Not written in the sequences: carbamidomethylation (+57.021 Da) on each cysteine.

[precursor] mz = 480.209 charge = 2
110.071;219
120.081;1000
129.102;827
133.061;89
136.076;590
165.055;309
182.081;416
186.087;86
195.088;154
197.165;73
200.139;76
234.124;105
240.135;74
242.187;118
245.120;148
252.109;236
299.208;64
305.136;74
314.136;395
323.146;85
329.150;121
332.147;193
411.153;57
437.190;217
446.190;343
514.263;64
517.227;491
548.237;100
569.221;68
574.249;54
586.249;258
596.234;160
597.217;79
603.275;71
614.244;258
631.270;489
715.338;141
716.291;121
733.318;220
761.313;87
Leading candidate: GHHNANFY - very high
Matched intensity: 62%
Backbone bonds with an ion: 6 of 7
Ion assignments:
  120.08 imm(F)
  136.08 imm(Y)
  517.23 b5
  631.27 b6
  182.08 y1
  314.14 b3-H2O
  446.19 b4
  614.24 b6-NH3
  252.11 internal HN
  110.07 imm(H)
  437.19 internal HNAN
  332.15 b3
  195.09 b2
  329.15 y2
  761.31 b7-NH3
  186.09 internal NA
  323.15 internal HNA
  603.28 a6

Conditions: This one is from Caenorhabditis elegans. Experimental condition: strain: syp-4::ha(ie29); gfp::cosa-1(meIs8); genotype: HA-tagged SYP-4, GFP-tagged COSA-1; material: meiotic nuclei from germline; time: young adult (48 hours after L1); medium: peptone-enriched nematode growth medium with E. coli OP50; treatment: bait: anti-HA antibody (SYP-4::HA); extract: anti-HA immunoprecipitation, in-gel digestion. The digestion used chymotrypsin.